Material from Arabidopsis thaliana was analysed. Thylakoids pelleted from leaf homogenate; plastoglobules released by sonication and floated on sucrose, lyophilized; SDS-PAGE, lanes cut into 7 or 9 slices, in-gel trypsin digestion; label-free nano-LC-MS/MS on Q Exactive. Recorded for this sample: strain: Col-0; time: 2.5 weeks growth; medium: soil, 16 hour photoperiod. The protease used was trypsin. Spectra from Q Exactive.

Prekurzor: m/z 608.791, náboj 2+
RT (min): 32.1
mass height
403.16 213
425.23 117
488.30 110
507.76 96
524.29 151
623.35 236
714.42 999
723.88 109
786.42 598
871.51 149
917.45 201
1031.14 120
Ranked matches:
* SDPMYVVYSR - 0.99
Mods: none
Calculated monoisotopic mass: 1215.5594 Da
Backbone bonds with an ion: 5 of 9
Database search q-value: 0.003
Peak identities:
y8^2+	507.76
y4	524.29
y5	623.35
y6	786.42
y7	917.45